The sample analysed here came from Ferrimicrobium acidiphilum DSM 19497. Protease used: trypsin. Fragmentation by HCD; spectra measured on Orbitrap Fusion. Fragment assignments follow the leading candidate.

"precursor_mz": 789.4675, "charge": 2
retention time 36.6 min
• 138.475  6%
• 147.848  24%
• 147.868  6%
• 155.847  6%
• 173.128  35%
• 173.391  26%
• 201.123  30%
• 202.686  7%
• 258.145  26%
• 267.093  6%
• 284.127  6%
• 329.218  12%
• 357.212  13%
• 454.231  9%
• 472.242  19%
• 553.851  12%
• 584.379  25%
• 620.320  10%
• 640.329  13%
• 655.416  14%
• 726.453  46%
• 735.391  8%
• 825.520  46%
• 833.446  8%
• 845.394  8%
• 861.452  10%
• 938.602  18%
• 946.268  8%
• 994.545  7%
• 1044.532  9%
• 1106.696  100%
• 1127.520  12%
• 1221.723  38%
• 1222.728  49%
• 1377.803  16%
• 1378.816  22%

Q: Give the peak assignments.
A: 584.379 (y5), 655.416 (y6), 726.453 (y7), 825.520 (y8), 938.602 (y9), 1106.696 (y11), 553.851 (y11²⁺), 1221.723 (y12), 1377.803 (y14), 201.123 (b2), 258.145 (b3), 357.212 (b4), 472.242 (b5), 640.329 (b7), 994.545 (b11), 454.231 (b5-H2O), 173.128 (a2), 329.218 (a4), 284.127 (int(DPA)), 1222.728 (y12 13C), 1378.816 (y14 13C)

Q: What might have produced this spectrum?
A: TVGVDPALVAAPQVIK
Confidence in the match: confident

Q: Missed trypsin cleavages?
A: No, none.